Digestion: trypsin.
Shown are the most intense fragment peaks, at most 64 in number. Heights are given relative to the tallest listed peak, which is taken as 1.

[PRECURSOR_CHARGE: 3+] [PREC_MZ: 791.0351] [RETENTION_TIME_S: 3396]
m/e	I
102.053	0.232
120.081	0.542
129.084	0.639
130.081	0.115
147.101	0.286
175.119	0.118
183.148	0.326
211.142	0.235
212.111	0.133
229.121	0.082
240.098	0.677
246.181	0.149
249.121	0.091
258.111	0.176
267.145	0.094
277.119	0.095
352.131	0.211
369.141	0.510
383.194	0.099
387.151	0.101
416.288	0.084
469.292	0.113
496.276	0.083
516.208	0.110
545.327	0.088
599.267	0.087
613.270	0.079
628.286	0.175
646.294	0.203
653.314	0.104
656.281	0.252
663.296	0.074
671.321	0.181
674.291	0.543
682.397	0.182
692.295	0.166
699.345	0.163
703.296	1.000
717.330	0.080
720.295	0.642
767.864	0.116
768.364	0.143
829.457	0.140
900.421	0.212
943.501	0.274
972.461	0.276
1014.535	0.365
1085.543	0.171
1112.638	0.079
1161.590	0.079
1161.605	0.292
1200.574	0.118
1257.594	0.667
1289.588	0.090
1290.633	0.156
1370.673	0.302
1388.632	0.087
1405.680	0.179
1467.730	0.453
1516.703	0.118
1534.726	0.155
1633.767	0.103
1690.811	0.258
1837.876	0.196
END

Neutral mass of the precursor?
2370.083 Da; that is (m/z − 1.00728) times 3.

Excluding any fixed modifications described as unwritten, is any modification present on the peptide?
No.

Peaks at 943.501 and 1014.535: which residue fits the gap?
With a residue mass of 71.037, alanine (A) matches the gap of 71.034.

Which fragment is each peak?
y2 +VK (246.181), y4 +AV (416.288), y5 +E (545.327), y7 +FH (829.457), y8 +N (943.501), y9 +A (1014.535), y10 +F (1161.605), y12 +DE (1405.680), y13 +E (1534.726), y13++ (767.864), y15 +GV (1690.811), y16 +F (1837.876), b2 +EQ (258.111), b3 +E (387.151), y13-H2O (1516.703), b2-H2O (240.098), b3-H2O (369.141), b4-H2O (516.208), b6-H2O (720.295), immonium F (120.081), y13++ isotope (768.364)

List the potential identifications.
#1 EQEFFGVEDEFANFHEAVVK (prob. 99%)

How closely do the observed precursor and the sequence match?
Expected m/z 791.0341; deviation +1.3 ppm.

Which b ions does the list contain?
b2 and b3.

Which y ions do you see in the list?
y2, y4, y5, y7, y8, y9, y10, y12, y13, y15 and y16.